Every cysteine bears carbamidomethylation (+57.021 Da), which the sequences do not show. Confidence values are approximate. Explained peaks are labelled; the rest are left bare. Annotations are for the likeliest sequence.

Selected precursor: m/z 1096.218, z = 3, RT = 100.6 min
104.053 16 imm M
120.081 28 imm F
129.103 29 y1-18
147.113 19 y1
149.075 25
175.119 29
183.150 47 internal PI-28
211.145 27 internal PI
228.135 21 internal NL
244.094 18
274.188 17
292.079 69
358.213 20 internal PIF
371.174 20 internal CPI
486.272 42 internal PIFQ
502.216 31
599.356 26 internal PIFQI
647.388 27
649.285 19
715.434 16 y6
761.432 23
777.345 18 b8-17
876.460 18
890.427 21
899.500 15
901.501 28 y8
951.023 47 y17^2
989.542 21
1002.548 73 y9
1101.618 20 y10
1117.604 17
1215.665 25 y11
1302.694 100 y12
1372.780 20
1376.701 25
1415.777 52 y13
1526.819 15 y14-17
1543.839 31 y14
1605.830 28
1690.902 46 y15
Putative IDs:
- VTASNFSSERM(ox)CPIFQISNVTGENLDLLK: 0.90
Modifications: oxidation on M11; Monoisotopic mass: 3285.6010 Da; Protein's organism: Homo sapiens
Likely interfering peptide: NEANDPALKDELLAEANVMQQLDNPYIVR (3+), giving 175.119 is y1; 244.094 is b2; 274.188 is y2; 647.388 is y5; 761.432 is y6; 876.460 is y7; 989.542 is y8; 1117.604 is y9; 1376.701 is y11

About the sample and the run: The sample was obtained from Homo sapiens. Recorded for this sample: material: bladder tissue; method: LC-MS/MS, Q Exactive HF. Peptides were fragmented with HCD.